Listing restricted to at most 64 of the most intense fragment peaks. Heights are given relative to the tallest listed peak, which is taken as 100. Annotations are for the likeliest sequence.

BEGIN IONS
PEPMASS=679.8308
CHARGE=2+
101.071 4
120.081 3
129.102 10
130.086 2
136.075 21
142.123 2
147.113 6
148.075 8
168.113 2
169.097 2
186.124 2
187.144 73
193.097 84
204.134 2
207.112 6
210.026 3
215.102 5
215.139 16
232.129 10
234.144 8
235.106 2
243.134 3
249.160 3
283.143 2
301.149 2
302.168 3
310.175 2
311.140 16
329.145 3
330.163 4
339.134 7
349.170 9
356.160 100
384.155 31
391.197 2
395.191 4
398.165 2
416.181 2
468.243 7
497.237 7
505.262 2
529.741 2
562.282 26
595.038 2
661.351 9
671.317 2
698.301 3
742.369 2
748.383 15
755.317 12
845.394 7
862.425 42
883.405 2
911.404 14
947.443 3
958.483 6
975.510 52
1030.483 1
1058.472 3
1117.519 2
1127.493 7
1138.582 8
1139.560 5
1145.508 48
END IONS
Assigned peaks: y1 +K (147.11), y2 +S (234.14), y3 +D (349.17), y5 +GV (505.26), y6 +G (562.28), y7 +V (661.35), y8 +S (748.38), y9 +N (862.43), y10 +I (975.51), y11 +Y (1138.58), b2 +(+57.02)-YY (384.16), b3 +I (497.24), y1-H2O (129.10), y1-NH3 (130.09), y9-NH3 (845.39), y10-NH3 (958.48), a1 (193.10), a2 (356.16), p-NH3++ (671.32), int. VD (215.10), int. NSV (301.15), int. GGVD (329.15), int. YIN (391.20), imm. Y (136.08)
Peptide: (+57.02)-YYINSVGGVDSK
Probability correct: 85%
Next best: none close
Modified residues: carbamidomethylation on the N-terminus
Error: -3.2 ppm
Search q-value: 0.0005
From protein: Polysaccharide export protein (Fjoh_0353, A5FN31)
Species: Flavobacterium johnsoniae

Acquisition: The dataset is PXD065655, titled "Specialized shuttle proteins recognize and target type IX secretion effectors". Organism of origin: Flavobacterium johnsoniae. Experimental condition: strain: CJ1827 (streptomycin-resistant derivative of ATCC 17061); material: cell lysate; medium: Casitone Yeast Extract (CYE); extract: anti-GFP co-immunoprecipitation after DSSO cross-linking. The digest was prepared with trypsin. Instrument: Q Exactive Plus. Note that fragments of known charge are reported as if singly charged.